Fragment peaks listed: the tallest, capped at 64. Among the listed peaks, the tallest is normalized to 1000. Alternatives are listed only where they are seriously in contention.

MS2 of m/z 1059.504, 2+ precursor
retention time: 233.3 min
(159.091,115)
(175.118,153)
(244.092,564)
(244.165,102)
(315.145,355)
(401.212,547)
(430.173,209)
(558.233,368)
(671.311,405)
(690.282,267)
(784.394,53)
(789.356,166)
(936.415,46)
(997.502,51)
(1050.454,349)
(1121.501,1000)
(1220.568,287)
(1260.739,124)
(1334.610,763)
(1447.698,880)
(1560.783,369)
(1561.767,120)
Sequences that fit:
* DQWQILNVANFEC(cam)VPER	tentative
* DQWQILNVANFVC(cam)EPER	tentative
More than one peptide fits the precursor and some of the fragments.
Measured neutral mass: 2116.993 Da
Peak identities (best match): 159.091 (W immonium); 175.118 (y1); 244.092 (b2); 315.145 (int QW); 401.212 (y3); 430.173 (b3); 558.233 (b4); 671.311 (b5); 784.394 (b6); 789.356 (y6); 936.415 (y7); 997.502 (b8); 1050.454 (y8); 1121.501 (y9); 1220.568 (y10); 1334.610 (y11); 1447.698 (y12); 1560.783 (y13)

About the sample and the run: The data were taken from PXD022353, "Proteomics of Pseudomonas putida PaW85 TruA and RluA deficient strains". Sample from Pseudomonas putida KT2440. Conditions of this sample: strain: PaW85 (KT2440 isogenic); material: whole cells; genotype: truA deletion; medium: M9 glucose + casamino acids; time: mid-log phase. Proteins were proteolysed with trypsin. Spectra were acquired on LTQ Orbitrap XL.